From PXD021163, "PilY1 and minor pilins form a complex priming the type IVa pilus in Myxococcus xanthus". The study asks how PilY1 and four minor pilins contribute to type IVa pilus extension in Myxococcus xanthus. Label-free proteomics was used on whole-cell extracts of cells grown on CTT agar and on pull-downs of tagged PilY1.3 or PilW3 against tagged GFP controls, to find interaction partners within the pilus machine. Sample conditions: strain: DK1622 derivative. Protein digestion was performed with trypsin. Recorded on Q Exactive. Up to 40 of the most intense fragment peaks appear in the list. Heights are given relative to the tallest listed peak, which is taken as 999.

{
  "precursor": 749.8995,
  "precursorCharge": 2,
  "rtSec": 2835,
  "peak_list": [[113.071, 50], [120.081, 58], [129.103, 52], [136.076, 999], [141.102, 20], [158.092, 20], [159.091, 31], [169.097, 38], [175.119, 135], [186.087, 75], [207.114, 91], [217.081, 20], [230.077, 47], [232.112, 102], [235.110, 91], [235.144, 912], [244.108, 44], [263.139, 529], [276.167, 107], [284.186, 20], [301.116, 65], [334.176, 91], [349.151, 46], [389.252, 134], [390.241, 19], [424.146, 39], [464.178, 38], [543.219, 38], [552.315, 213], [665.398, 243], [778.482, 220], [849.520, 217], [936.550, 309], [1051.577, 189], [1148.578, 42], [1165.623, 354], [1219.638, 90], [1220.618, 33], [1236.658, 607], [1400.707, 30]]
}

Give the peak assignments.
[(175.119, "y1 +R"), (276.167, "y2 +T"), (389.252, "y3 +L"), (552.315, "y4 +Y"), (665.398, "y5 +L"), (778.482, "y6 +L"), (849.520, "y7 +A"), (936.550, "y8 +S"), (1051.577, "y9 +D"), (1165.623, "y10 +N"), (1236.658, "y11 +A"), (263.139, "b2 +VY"), (334.176, "b3 +A"), (158.092, "y1-NH3"), (1219.638, "y11-NH3"), (235.144, "a2"), (186.087, "internal-AN"), (207.114, "internal-YA-CO"), (230.077, "internal-ND"), (235.110, "internal-YA"), (301.116, "internal-AND"), (349.151, "internal-YAN"), (390.241, "internal-LLY"), (464.178, "internal-YAND"), (136.076, "Y immonium")]

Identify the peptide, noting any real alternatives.
VYANDSALLYLTR, secure, 99%

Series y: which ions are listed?
y1, y2, y3, y4, y5, y6, y7, y8, y9, y10 and y11.

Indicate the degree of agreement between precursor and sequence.
The calculated m/z equals 749.8986; accordingly, the error equals +1.1 ppm.